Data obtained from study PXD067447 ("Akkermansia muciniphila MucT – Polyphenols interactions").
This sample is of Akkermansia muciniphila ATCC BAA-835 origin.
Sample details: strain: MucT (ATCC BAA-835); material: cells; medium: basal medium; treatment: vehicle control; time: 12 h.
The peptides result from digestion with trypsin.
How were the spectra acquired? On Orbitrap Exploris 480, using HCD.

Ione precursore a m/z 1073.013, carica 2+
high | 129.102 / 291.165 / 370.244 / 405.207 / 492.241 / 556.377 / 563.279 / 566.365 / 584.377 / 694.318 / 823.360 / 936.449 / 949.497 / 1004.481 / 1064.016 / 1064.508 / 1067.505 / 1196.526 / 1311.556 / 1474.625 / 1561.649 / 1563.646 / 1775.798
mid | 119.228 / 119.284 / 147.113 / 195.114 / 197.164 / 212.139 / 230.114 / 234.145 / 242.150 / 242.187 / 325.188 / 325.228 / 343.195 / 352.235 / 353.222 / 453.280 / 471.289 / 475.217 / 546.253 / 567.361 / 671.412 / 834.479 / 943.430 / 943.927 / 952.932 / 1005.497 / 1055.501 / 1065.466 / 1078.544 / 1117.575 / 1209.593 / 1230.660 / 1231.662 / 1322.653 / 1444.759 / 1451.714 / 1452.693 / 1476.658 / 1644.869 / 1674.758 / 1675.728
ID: KIQTLSYDEMLEMASNGSK
Est. probability: 0.99
Modified residues: none; Theoretical neutral mass: 2144.0130 Da; Intensity explained: 79%; From protein: Aspartokinase (Amuc_1965, B2UNR2); Taxon: Akkermansia muciniphila; Neutral mass: 2144.011 Da; Residues whose order the peaks leave open: K1-I2
Explained peaks: 129.102 (y1-H2O); 147.113 (y1); 230.114 (int(QT)); 234.145 (y2); 242.150 (int(IQ)); 242.187 (b2); 291.165 (y3); 325.188 (int(IQT-H2O)); 343.195 (int(IQT)); 352.235 (b3-H2O); 353.222 (b3-NH3); 370.244 (b3); 405.207 (y4); 453.280 (b4-H2O); 471.289 (b4); 475.217 (y5-NH3); 492.241 (y5); 546.253 (y6-NH3); 563.279 (y6); 566.365 (b5-H2O); 567.361 (b5-NH3); 584.377 (b5); 671.412 (b6); 694.318 (y7); 823.360 (y8); 834.479 (b7); 936.449 (y9); 943.430 (y17-H2O++); 943.927 (y17-NH3++); 949.497 (b8); 1064.016 (prec-H2O++); 1064.508 (prec-NH3++); 1067.505 (y10); 1078.544 (b9); 1196.526 (y11); 1209.593 (b10); 1311.556 (y12); 1322.653 (b11); 1451.714 (b12); 1474.625 (y13); 1561.649 (y14); 1674.758 (y15); 1775.798 (y16)